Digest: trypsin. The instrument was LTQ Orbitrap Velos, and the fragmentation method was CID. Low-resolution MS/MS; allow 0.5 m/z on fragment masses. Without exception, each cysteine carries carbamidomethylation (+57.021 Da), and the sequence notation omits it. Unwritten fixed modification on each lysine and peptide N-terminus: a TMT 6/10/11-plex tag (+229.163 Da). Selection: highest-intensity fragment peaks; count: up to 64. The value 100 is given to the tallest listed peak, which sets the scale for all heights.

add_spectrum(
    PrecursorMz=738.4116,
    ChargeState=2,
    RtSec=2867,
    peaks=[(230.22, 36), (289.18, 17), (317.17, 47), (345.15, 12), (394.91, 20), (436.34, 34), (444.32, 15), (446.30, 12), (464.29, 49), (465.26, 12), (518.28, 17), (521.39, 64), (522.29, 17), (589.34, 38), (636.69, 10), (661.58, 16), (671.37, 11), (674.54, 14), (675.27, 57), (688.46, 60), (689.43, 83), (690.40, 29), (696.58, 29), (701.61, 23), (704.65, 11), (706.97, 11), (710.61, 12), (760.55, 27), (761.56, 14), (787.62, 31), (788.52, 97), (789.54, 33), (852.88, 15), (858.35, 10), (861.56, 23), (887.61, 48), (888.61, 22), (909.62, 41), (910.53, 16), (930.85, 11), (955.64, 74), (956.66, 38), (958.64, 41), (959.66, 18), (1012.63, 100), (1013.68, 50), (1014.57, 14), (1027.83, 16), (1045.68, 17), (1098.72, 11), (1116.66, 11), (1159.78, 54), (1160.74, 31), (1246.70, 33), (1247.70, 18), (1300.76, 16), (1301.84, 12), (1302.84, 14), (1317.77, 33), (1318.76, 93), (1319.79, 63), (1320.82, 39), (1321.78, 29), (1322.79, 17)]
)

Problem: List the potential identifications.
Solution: SFGPAVVASAQGR
Est. probability: 99%

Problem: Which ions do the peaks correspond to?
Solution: 289.18 = a1; 317.17 = b1; 436.34 = a2; 446.30 = b2-H2O; 464.29 = b2; 465.26 = b2 13C; 518.28 = y5; 521.39 = b3; 522.29 = b3 13C; 589.34 = y6; 671.37 = b5-H2O or y7-NH3; 688.46 = y7; 689.43 = b5; 690.40 = b5 13C; 760.55 = a6; 787.62 = y8; 788.52 = b6; 789.54 = b6 13C; 887.61 = b7; 888.61 = b7 13C; 955.64 = y10; 956.66 = y10 13C; 958.64 = b8; 959.66 = b8 13C; 1012.63 = y11; 1013.68 = y11 13C; 1045.68 = b9; 1098.72 = b10-H2O; 1116.66 = b10; 1159.78 = y12; 1160.74 = y12 13C

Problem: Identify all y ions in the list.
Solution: y5, y6, y7, y8, y10, y11 and y12.

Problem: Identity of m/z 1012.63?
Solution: The peak at m/z 1012.63 is assigned to y11, which represents the last 11 residues (GPAVVASAQGR), charge 1+.